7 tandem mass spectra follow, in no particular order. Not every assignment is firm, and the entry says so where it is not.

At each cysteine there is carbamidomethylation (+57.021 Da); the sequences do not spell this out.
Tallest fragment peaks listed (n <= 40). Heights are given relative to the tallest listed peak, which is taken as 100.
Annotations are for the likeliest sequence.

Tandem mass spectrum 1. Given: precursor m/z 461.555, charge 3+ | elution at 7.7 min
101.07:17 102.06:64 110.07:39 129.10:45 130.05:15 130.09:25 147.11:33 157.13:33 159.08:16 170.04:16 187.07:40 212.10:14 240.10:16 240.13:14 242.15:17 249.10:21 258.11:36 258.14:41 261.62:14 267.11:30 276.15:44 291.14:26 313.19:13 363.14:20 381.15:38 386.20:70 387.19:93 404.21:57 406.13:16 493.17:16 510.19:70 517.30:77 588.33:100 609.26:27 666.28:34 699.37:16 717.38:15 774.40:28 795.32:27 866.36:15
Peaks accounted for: 147.11 [y1 +K] | 276.15 [y2 +E] | 404.21 [y3 +Q] | 517.30 [y4 +I] | 588.33 [y5 +A] | 717.38 [y6 +E] | 774.40 [y7 +G] | 381.15 [b3 +N[+0.9840]QH] | 510.19 [b4 +E] | 609.26 [b5 +V] | 666.28 [b6 +G] | 795.32 [b7 +E] | 866.36 [b8 +A] | 129.10 [y1-H2O] | 130.09 [y1-NH3] | 258.14 [y2-H2O] | 386.20 [y3-H2O] | 387.19 [y3-NH3] | 699.37 [y6-H2O] | 363.14 [b3-H2O] | 493.17 [b4-NH3] | 159.08 [internal GE-CO] | 187.07 [internal GE] | 240.10 [internal QE-H2O] | 242.15 [internal IQ] | 249.10 [internal HE-H2O] | 258.11 [internal QE] | 267.11 [internal HE] | 313.19 [internal AIQ] | 101.07 [immonium Q] | 102.06 [immonium E] | 110.07 [immonium H]
Assignment: N[+0.9840]QHEVGEAIQEK [0.50]; NQ[+0.9840]HEVGEAIQEK [0.45]
Neutral mass: 1381.643 Da

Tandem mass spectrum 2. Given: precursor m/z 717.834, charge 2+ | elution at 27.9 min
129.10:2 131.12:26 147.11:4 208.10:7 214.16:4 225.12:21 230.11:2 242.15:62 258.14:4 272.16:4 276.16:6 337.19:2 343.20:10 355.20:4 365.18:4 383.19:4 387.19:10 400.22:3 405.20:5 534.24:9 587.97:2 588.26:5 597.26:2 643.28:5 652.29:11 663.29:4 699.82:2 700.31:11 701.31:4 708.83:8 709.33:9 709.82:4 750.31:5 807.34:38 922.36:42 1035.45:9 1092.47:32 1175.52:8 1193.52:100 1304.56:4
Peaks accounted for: 147.11 [y1 +K] | 276.16 [y2 +E] | 405.20 [y3 +E] | 534.24 [y4 +E] | 663.29 [y5 +E] | 750.31 [y6 +S] | 807.34 [y7 +G] | 922.36 [y8 +D] | 1035.45 [y9 +L] | 1092.47 [y10 +G] | 1193.52 [y11 +T] | 597.26 [y11^2+] | 242.15 [b2 +LQ] | 343.20 [b3 +T] | 400.22 [b4 +G] | 129.10 [y1-H2O] | 258.14 [y2-H2O] | 387.19 [y3-H2O] | 588.26 [y11-H2O^2+] | 1304.56 [y12-NH3] | 652.29 [y12-H2O^2+] | 225.12 [b2-NH3] | 383.19 [b4-NH3] | 214.16 [a2] | 708.83 [precursor-H2O^2+] | 230.11 [internal QT] | 272.16 [internal TGL] | 709.33 [precursor-H2O^2+ 13C]
Assignment: LQTGLDGSEEEEK [0.99]
Formula: C58H95N15O27
Share of listed intensity explained: 84%
Neutral mass: 1433.653 Da

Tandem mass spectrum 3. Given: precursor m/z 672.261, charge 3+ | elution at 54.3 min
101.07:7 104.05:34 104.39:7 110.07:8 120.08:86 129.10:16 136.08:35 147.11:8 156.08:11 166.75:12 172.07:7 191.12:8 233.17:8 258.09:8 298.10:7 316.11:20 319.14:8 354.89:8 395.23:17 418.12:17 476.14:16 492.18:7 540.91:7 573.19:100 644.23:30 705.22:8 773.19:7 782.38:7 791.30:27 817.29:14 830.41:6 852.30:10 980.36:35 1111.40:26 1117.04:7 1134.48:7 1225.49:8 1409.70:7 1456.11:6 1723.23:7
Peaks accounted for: 156.08 [y1 +H] | 316.11 [y2 +C] | 476.14 [y3 +C] | 573.19 [y4 +P] | 644.23 [y5 +A] | 791.30 [y6 +F] | 852.30 [b6] | 980.36 [b7 +Q] | 1111.40 [b8 +M] | 298.10 [y2-H2O] | 258.09 [internal PC] | 418.12 [internal PCC] | 101.07 [immonium Q] | 104.05 [immonium M] | 110.07 [immonium H] | 120.08 [immonium F] | 136.08 [immonium Y]
Assignment: YCEHDFQMLFAPCCH [0.99]
Formula: C87H119N23O25S4
Share of listed intensity explained: 71%
Neutral mass: 2013.761 Da

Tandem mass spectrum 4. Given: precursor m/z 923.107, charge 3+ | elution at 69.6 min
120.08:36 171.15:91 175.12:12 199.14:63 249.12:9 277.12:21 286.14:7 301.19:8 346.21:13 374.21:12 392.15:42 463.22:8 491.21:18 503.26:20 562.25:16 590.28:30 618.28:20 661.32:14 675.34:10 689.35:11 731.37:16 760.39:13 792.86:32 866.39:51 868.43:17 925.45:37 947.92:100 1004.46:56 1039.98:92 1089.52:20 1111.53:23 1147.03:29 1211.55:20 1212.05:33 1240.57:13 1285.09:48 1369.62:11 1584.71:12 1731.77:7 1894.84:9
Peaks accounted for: 175.12 [y1 +R] | 374.21 [y3 +AQ] | 503.26 [y4 +E] | 618.28 [y5 +D] | 731.37 [y6 +L] | 868.43 [y7 +H] | 925.45 [y8 +G] | 1111.53 [y9 +W] | 1240.57 [y10 +E] | 1369.62 [y11 +E] | 1584.71 [y13 +SQ] | 792.86 [y13^2+] | 1731.77 [y14 +F] | 866.39 [y14^2+] | 1894.84 [y15 +Y] | 947.92 [y15^2+] | 1004.46 [y16^2+ +I] | 1039.98 [y17^2+ +A] | 1089.52 [y18^2+ +V] | 1147.03 [y19^2+ +D] | 1211.55 [y20^2+ +E] | 1285.09 [y21^2+ +F] | 199.14 [b2 +VV] | 346.21 [b3 +F] | 590.28 [b5 +ED] | 689.35 [b6 +V] | 760.39 [b7 +A] | 171.15 [a2] | 249.12 [internal FE-CO] | 277.12 [internal FE] | 286.14 [internal DVA] | 392.15 [internal FED] | 491.21 [internal VFED] | 120.08 [immonium F] | 1212.05 [y20^2+ 13C]
Assignment: VVFEDVAIYFSQEEWGHLDEAQR [0.99]
Formula: C126H179N31O40
Share of listed intensity explained: 95%
Neutral mass: 2766.299 Da

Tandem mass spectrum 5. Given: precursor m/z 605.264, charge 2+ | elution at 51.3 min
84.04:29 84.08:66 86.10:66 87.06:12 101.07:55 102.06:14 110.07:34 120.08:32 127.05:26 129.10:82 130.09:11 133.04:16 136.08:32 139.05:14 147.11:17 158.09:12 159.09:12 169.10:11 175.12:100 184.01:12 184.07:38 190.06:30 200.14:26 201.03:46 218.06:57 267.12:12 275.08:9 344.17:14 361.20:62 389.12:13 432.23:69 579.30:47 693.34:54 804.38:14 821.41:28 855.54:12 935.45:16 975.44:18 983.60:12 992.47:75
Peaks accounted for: 175.12 [y1 +R] | 361.20 [y2 +W] | 432.23 [y3 +A] | 579.30 [y4 +F] | 693.34 [y5 +N] | 821.41 [y6 +Q] | 935.45 [y7 +N] | 992.47 [y8 +G] | 218.06 [b2 +GC] | 275.08 [b3 +G] | 389.12 [b4 +N] | 158.09 [y1-NH3] | 344.17 [y2-NH3] | 804.38 [y6-NH3] | 975.44 [y8-NH3] | 190.06 [a2] | 84.04 [immonium Q-NH3] | 87.06 [immonium N] | 101.07 [immonium Q] | 120.08 [immonium F] | 133.04 [immonium C(cam)] | 159.09 [immonium W]
Assignment: GCGNQNFAWR [0.99]
Formula: C51H72N18O15S
Share of listed intensity explained: 59%
Neutral mass: 1208.513 Da

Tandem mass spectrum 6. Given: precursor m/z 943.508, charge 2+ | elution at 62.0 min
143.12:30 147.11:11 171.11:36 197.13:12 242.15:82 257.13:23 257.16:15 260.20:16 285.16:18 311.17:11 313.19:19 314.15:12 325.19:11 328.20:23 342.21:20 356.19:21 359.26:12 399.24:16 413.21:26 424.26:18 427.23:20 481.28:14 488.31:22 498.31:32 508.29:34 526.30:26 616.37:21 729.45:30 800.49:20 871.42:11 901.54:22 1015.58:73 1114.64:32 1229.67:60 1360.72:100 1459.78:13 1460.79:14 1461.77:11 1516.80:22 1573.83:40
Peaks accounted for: 147.11 [y1 +K] | 260.20 [y2 +L] | 359.26 [y3 +V] | 488.31 [y4 +E] | 616.37 [y5 +Q] | 729.45 [y6 +L] | 800.49 [y7 +A] | 901.54 [y8 +T] | 1015.58 [y9 +N] | 508.29 [y9^2+] | 1114.64 [y10 +V] | 1229.67 [y11 +D] | 1360.72 [y12 +M] | 1459.78 [y13 +V] | 1516.80 [y14 +G] | 1573.83 [y15 +G] | 171.11 [b2 +GI] | 242.15 [b3 +A] | 313.19 [b4 +A] | 427.23 [b6 +GG] | 526.30 [b7 +V] | 871.42 [b10 +MDV] | 143.12 [a2] | 399.24 [a6] | 498.31 [a7] | 257.13 [internal AAGG] | 285.16 [internal AGGV]
Assignment: GIAAGGVMDVNTALQEVLK [0.99]
Formula: C81H140N22O27S
Share of listed intensity explained: 80%
Neutral mass: 1885.001 Da

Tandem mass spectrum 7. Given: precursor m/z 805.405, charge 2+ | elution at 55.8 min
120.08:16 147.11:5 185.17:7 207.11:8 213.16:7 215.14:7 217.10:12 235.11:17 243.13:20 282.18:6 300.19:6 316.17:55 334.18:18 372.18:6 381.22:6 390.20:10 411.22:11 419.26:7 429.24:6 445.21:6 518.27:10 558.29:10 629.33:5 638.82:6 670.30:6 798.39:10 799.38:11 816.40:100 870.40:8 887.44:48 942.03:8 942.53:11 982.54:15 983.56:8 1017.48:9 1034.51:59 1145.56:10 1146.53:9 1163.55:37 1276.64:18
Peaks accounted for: 147.11 [y1 +K] | 381.22 [y3 +SF] | 518.27 [y4 +H] | 816.40 [y7 +PSN] | 887.44 [y8 +A] | 1034.51 [y9 +F] | 1163.55 [y10 +E] | 1276.64 [y11 +L] | 638.82 [y11^2+] | 235.11 [b2 +FS] | 334.18 [b3 +V] | 798.39 [y7-H2O] | 799.38 [y7-NH3] | 1017.48 [y9-NH3] | 217.10 [b2-H2O] | 316.17 [b3-H2O] | 558.29 [b5-H2O] | 207.11 [a2] | 185.17 [internal VL-CO] | 213.16 [internal VL] | 215.14 [internal LE-CO] | 243.13 [internal LE] | 282.18 [internal SVL-H2O] | 300.19 [internal SVL] | 390.20 [internal LEF] | 445.21 [internal EFAP] | 670.30 [internal PSNHSF] | 120.08 [immonium F]
Assignment: FSVLEFAPSNHSFK [0.99]
Formula: C76H108N18O21
Share of listed intensity explained: 84%
Neutral mass: 1608.795 Da

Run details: The sample was prepared from Homo sapiens. The method of fragmentation was HCD.